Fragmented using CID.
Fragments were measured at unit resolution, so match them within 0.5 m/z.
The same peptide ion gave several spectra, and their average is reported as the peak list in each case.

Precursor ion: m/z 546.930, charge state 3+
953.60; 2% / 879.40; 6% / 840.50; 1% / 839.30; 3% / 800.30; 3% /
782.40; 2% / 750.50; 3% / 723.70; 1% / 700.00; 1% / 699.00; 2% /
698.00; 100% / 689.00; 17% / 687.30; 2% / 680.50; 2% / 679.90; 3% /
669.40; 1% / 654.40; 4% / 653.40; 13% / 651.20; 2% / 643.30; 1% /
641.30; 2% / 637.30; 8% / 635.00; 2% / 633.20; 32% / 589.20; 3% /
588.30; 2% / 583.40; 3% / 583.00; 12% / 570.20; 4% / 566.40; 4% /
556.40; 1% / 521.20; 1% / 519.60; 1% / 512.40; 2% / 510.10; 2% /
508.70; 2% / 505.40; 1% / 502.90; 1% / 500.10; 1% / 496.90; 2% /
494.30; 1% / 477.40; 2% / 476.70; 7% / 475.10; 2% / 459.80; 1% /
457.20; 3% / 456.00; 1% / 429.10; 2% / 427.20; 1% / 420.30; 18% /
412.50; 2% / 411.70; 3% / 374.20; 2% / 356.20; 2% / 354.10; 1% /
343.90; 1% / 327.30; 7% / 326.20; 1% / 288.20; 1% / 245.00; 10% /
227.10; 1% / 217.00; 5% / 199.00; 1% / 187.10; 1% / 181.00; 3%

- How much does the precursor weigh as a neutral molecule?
  1637.768 Da, from (m/z − 1.00728) × 3.

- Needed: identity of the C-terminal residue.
  It is arginine (R).

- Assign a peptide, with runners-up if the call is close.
    DEETIVLWPEHDR | almost certain

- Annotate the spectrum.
  y11²⁺ 698.00, y10²⁺ 633.20, y6²⁺ 420.30, y11-H2O²⁺ 689.00, y5 653.40, y9²⁺ 583.00, b2 245.00, y7²⁺ 476.70, y5²⁺ 327.30, a2 217.00, b5-H2O 570.20, y5 13C 654.40, b4-H2O 457.20, b7 800.30, y6 839.30, b3 374.20, b5 588.30, b6 687.30, b7-H2O 782.40, b4 475.10

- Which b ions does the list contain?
  b2, b3, b4, b5, b6 and b7.

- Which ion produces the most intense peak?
  That peak, m/z 698.00, is y11²⁺: the last 11 residues (ETIVLWPEHDR), charge 2+.

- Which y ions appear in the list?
  y5, y6, y7, y9, y10 and y11.